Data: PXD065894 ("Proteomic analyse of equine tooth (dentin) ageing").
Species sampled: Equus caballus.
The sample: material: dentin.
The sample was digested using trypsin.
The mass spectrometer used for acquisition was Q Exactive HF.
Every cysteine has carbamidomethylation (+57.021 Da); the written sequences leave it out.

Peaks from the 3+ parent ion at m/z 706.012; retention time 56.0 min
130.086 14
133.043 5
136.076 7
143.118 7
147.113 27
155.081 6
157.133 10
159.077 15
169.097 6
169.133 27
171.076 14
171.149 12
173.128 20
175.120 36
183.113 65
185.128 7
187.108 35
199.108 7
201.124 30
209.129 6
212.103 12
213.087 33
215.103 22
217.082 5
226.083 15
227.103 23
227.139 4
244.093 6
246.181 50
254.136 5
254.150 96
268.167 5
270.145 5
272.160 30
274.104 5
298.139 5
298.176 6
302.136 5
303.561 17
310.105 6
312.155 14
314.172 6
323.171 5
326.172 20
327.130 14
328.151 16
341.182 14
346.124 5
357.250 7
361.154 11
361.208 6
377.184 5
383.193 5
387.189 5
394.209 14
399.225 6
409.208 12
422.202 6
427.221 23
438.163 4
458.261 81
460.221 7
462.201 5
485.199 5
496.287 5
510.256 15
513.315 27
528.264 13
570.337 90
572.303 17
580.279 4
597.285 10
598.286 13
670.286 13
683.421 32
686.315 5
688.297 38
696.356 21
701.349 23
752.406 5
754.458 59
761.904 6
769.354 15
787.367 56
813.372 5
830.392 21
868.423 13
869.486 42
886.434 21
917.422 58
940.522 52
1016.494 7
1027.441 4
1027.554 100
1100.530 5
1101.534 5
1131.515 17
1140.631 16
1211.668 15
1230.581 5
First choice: TPEVTCVVVDVSQ(+0.98)ENPDVK (99%)
Calculated monoisotopic mass: 2115.0042 Da
Bond coverage: 17 of 18
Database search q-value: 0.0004
Peaks accounted for: 130.086 y1-NH3, 133.043 imm. C(cam), 147.113 y1, 199.108 b2, 246.181 y2, 302.136 internal DVS, 312.155 internal PDV, 314.172 internal VVD, 326.172 internal PEV, 327.130 internal NPD, 328.151 b3, 346.124 internal SQ(+0.98)E, 361.154 internal VTC, 361.208 y3, 399.225 a4, 409.208 b4-H2O, 427.221 b4, 458.261 y4, 460.221 internal VTCV, 510.256 b5-H2O, 528.264 b5, 572.303 y5, 670.286 b6-H2O, 686.315 internal PEVTCV, 688.297 b6, 701.349 y6, 769.354 b7-H2O, 787.367 b7, 813.372 y7-NH3, 830.392 y7, 868.423 b8-H2O, 886.434 b8, 917.422 y8, 1016.494 y9, 1100.530 b10, 1101.534 b10 isotope, 1131.515 y10, 1230.581 y11